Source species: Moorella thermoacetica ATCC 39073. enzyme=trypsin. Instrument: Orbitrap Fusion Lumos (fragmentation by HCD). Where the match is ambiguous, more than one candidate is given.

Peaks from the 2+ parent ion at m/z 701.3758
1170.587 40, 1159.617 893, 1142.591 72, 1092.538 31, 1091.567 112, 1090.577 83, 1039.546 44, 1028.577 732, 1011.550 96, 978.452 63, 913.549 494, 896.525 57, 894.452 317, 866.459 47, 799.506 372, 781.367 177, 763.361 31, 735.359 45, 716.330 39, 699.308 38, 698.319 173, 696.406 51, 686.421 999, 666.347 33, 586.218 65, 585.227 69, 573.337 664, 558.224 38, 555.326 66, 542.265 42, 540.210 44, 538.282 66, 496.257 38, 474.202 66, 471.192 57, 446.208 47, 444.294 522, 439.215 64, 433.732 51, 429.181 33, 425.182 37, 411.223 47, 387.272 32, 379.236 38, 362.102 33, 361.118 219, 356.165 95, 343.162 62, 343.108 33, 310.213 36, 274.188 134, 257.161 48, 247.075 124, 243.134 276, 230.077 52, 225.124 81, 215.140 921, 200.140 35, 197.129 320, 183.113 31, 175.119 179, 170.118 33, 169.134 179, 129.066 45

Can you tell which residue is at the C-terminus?
It is arginine (R).

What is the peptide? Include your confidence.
{"EIMDNLLEGIVR": "very strong, 99%"}

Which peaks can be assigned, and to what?
175.119 [y1], 215.140 [a2], 225.124 [b2-H2O], 230.077 [int DN], 243.134 [b2], 247.075 [int MD], 257.161 [y2-NH3], 274.188 [y2], 343.162 [int DNL], 356.165 [b3-H2O], 361.118 [int MDN], 387.272 [y3], 444.294 [y4], 471.192 [b4-H2O], 474.202 [int IMDN], 555.326 [y5-H2O], 573.337 [y5], 586.218 [b5-NH3], 686.421 [y6], 698.319 [b6-H2O], 699.308 [b6-NH3], 716.330 [b6], 799.506 [y7], 896.525 [y8-NH3], 913.549 [y8], 1011.550 [y9-NH3], 1028.577 [y9], 1142.591 [y10-NH3], 1159.617 [y10]

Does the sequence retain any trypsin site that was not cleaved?
Zero.

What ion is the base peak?
Ion: y6. m/z: 686.421. Corresponds to the last 6 residues (LEGIVR), charge 1+.